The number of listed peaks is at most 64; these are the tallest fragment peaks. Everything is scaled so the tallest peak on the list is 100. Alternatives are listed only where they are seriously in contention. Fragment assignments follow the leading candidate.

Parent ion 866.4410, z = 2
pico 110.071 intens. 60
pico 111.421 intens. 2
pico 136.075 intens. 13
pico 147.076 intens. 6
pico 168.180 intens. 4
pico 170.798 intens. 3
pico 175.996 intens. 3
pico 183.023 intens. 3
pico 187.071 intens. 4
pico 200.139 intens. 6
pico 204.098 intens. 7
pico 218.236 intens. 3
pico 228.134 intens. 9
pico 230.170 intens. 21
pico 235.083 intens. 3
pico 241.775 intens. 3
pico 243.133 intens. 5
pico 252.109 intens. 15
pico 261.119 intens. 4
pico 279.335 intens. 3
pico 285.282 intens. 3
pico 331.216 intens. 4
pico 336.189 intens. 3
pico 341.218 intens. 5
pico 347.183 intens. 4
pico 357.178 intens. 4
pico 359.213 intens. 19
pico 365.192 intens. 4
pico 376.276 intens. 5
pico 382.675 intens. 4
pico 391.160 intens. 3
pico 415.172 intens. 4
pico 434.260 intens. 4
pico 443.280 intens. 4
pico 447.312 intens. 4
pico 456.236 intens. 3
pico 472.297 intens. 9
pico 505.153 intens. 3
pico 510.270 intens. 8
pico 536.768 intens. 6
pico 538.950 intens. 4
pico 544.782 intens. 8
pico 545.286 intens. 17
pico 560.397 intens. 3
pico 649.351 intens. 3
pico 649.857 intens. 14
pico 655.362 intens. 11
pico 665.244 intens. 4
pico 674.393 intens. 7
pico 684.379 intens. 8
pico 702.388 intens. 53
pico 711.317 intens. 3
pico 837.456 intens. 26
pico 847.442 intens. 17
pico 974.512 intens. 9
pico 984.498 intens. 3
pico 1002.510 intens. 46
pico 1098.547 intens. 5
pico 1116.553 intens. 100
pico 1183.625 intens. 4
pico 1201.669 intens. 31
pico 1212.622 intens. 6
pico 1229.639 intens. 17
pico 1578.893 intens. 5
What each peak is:
| m/z | ion |
|---|---|
| 147.08 | y1+ +Q |
| 204.10 | y2+ +G |
| 261.12 | y3+ +G |
| 359.21 | b1+ +(+229.16)-E |
| 472.30 | b2+ +I |
| 702.39 | b4+ +ET |
| 1002.51 | b6+ +YH |
| 1116.55 | b7+ +N |
| 1229.64 | b8+ +L |
| 187.07 | y2-NH3+ |
| 684.38 | b4-H2O+ |
| 847.44 | b5-H2O+ |
| 984.50 | b6-H2O+ |
| 1098.55 | b7-H2O+ |
| 331.22 | a1+ |
| 674.39 | a4+ |
| 974.51 | a6+ |
| 200.14 | internal NL-CO |
| 228.13 | internal NL |
| 243.13 | internal IE |
| 252.11 | internal HN |
| 341.22 | internal NLL |
| 357.18 | internal LEGG |
| 365.19 | internal HNL |
| 415.17 | internal YHN |
| 110.07 | imm(H) |
| 136.08 | imm(Y) |
| 230.17 | intact tag |
Match: (+229.16)-EIETYHNLLEGGQ, probability 99%
Modified residues: a TMT 6/10/11-plex tag on the N-terminus; Bonds covered: 9 of 12; Source protein: Keratin, type I cytoskeletal 9 (KRT9, P35527); Position in protein: 450-462; Protein's organism: Homo sapiens; Neutral mass: 1730.867 Da; Termini: one end was not made by the enzyme; Residues the ladder does not order: E3-T4, Y5-H6, L9-E10

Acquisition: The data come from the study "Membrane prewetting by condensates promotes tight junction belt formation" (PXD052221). The sample material stems from Canis lupus familiaris. Sample conditions: strain: MDCK-II. Proteolysis was carried out with trypsin. Mass spectrometer: Orbitrap Fusion Lumos.